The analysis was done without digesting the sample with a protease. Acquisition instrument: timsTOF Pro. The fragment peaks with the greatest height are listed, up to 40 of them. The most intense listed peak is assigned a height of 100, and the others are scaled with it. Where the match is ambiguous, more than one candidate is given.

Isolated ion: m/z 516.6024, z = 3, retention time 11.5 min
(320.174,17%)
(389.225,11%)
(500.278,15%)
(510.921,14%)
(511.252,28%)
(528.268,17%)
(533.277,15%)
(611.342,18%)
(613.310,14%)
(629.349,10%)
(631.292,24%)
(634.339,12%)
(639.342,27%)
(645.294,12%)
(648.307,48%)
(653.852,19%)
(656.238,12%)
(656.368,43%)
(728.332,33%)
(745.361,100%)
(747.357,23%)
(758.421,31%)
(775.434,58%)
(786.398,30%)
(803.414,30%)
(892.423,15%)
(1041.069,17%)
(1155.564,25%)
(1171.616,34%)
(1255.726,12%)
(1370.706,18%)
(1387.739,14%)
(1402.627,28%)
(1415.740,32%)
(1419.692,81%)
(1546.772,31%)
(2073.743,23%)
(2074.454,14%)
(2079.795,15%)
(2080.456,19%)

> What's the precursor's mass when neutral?
Applying (m/z − 1.00728) × 3 yields 1546.785 Da.

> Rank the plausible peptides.
KIREEFPDRIMN (prob. 99%)

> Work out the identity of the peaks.
320.17 = b5-NH3²⁺, 510.92 = p-NH3³⁺, 533.28 = y4, 613.31 = int(PDRIM), 631.29 = y5-NH3, 634.34 = b10-NH3²⁺, 639.34 = b5-NH3, 645.29 = y10-NH3²⁺, 648.31 = y5, 656.37 = b5, 728.33 = y6-NH3, 745.36 = y6, 786.40 = b6-NH3, 892.42 = y7, 1171.62 = b9, 1387.74 = a11, 1415.74 = b11, 1419.69 = y11

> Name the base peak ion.
mz=745.361; ion=y6; description=the last 6 residues (PDRIMN), charge 1+